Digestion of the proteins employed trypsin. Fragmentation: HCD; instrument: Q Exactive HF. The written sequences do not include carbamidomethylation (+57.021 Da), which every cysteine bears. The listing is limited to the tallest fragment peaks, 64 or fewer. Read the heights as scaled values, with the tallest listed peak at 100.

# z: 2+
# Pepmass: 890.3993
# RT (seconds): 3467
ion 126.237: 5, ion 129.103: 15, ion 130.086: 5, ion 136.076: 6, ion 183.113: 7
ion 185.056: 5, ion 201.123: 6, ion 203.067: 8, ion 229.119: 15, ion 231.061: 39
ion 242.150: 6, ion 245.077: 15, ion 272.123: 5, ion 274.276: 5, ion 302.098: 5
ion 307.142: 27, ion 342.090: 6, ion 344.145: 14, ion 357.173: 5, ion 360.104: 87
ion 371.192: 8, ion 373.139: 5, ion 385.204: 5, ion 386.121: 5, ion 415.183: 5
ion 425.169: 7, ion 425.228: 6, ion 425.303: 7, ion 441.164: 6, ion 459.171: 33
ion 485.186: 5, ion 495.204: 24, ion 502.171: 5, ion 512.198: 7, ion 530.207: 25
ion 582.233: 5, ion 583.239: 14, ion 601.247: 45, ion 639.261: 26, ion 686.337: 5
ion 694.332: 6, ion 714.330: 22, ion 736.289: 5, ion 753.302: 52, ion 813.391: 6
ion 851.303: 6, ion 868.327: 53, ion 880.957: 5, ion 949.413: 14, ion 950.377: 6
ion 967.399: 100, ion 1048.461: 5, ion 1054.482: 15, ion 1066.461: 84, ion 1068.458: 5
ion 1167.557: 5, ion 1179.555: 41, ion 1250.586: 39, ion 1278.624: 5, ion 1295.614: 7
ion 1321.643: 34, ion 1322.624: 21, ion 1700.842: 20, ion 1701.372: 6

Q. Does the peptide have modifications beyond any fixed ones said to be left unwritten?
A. The answer is no.

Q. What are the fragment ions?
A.
y9	967.399
b3	360.104
y10	1066.461
y8	868.327
y7	753.302
b6	601.247
y11	1179.555
y12	1250.586
b2	231.061
y13	1321.643
b4	459.171
y2	307.142
y6	639.261
b5	530.207
y4	495.204
b7	714.330
y1-H2O	129.103
internal DE	245.077
internal EV	229.119
b6-H2O	583.239
internal DEV	344.145
internal EVAA	371.192
a2	203.067
b5-H2O	512.198
b8	813.391
b3-H2O	342.090
y9-NH3	950.377
internal EV-CO	201.123
internal VAA	242.150
b4-H2O	441.164
y8-NH3	851.303
internal DEVA	415.183
a7	686.337
y10-H2O	1048.461
y5	582.233
y7-NH3	736.289
y1-NH3	130.086

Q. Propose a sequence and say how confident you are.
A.
- DDEVAALVVDNGSGMCK (prob. 99%)

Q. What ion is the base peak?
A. The ion y9 accounts for m/z 967.399: the last 9 residues (VDNGSGMCK), charge 1+.

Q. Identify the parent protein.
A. Actin-87E (Act87E, P10981), residues 3 to 19; it is shared, with other genes numbering 2.